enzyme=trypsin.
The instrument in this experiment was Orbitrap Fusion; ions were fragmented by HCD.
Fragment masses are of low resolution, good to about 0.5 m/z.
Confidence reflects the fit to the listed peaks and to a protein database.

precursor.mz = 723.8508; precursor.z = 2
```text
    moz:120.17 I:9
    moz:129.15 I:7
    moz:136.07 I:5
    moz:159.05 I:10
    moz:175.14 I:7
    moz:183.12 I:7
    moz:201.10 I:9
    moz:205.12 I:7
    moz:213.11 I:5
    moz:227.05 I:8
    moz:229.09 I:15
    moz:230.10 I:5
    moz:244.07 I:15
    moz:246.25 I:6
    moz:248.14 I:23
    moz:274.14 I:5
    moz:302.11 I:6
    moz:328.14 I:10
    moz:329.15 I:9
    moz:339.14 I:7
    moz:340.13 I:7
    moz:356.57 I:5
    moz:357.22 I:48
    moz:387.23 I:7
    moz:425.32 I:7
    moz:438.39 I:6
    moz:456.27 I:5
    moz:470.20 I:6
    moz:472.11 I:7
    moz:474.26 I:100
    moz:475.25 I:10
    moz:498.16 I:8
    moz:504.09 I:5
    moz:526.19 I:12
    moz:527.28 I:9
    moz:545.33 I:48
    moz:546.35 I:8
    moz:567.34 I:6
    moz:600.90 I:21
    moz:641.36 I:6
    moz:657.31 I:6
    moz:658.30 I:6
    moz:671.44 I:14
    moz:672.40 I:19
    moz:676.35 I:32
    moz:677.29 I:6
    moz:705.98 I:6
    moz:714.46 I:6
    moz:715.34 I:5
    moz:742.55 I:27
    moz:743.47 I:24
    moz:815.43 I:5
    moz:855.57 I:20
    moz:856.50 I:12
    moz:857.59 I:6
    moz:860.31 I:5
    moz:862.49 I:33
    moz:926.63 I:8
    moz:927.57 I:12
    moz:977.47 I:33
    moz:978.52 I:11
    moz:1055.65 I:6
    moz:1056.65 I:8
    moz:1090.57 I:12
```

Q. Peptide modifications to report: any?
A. No.

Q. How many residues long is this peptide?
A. Residue count: 12.

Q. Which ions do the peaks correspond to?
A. 248.14 -> y2; 474.26 -> y4; 545.33 -> y5; 676.35 -> y6; 862.49 -> y7; 977.47 -> y8; 1090.57 -> y9; 229.09 -> b2; 357.22 -> b3; 470.20 -> b4; 129.15 -> y1-18; 456.27 -> y4-18; 600.90 -> y10-18(2+); 339.14 -> b3-18; 567.34 -> b5-18; 201.10 -> a2; 159.05 -> imm(W); 475.25 -> y4 M+1; 546.35 -> y5 M+1; 677.29 -> y6 M+1; 978.52 -> y8 M+1

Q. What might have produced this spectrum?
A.
1. IDQLDWMAPETK 99%

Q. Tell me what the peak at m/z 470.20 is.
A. The signal at m/z 470.20 corresponds to b4, namely the first 4 residues (IDQL), charge 1+.